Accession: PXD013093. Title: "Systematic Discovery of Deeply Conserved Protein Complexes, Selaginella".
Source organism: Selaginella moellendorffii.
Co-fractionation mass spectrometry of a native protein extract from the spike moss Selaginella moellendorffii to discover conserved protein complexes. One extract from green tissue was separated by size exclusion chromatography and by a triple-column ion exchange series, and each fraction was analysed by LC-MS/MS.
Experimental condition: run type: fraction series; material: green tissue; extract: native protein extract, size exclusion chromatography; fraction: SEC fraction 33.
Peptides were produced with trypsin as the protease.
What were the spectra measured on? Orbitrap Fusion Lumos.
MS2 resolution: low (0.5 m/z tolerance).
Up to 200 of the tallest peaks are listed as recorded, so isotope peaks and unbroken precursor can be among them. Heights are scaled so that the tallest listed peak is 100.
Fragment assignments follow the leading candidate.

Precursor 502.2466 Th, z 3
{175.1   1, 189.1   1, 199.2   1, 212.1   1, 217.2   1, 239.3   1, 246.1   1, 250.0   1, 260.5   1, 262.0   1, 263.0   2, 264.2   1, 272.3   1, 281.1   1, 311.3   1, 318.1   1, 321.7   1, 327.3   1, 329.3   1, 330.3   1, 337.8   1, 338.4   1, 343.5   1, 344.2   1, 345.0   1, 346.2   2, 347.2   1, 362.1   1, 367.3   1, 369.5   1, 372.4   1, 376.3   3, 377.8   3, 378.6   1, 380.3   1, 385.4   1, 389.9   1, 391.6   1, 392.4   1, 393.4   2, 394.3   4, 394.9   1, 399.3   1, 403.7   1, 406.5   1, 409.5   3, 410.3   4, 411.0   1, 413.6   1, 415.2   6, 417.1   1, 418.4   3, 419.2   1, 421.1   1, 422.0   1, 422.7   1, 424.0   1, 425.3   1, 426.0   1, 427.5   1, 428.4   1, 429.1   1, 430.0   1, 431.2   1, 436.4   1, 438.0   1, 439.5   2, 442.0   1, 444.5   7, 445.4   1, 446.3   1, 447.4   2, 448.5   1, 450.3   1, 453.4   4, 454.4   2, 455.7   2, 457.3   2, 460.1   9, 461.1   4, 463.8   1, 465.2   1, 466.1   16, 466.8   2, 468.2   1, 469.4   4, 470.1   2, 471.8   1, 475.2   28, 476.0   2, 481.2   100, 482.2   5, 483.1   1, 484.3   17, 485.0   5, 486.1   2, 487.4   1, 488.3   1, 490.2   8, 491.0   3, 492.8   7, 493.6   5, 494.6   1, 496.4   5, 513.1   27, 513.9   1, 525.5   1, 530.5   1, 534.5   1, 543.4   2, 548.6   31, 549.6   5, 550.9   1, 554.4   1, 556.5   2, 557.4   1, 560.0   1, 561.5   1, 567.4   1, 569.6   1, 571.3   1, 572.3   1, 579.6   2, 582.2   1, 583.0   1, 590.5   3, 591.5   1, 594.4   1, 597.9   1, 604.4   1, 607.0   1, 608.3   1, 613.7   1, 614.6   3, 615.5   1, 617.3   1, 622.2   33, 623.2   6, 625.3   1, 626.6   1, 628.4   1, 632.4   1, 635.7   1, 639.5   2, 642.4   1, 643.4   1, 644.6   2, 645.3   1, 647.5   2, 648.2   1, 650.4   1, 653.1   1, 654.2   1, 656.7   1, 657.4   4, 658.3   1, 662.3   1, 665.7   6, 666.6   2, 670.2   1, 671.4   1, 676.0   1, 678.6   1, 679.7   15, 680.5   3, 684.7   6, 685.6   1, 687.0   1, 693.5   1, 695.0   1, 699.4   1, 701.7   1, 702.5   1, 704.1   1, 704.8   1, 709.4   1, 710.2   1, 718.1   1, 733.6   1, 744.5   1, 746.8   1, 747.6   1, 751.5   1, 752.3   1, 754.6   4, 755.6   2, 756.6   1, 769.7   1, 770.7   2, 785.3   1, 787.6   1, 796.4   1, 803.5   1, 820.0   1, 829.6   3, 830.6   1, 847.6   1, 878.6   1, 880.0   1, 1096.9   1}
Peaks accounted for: y6 (657.4) | y7 +P (754.6) | y7++ (377.8) | y8++ +R (455.7) | y9++ +G (484.3) | y10++ +G (513.1) | y11++ +A (548.6) | y12++ +M(ox) (622.2) | b2 +M(ox)D (263.0) | b3 +M(ox) (410.3) | b4 +A (481.2) | b7++ +GGR (376.3) | y9-H2O++ (475.2) | y13++ or b13++ (679.7) | b4 isotope (482.2) | y6 isotope (658.3)
Best hit: M(ox)DM(ox)AGGRPNPVSIK
Confidence: almost certain
Calculated mass: 1503.7174 Da
Precursor mass error: +0.4 ppm
Explained intensity: 52%
Order not fixed by the main ion series: M1-D2, N9-K14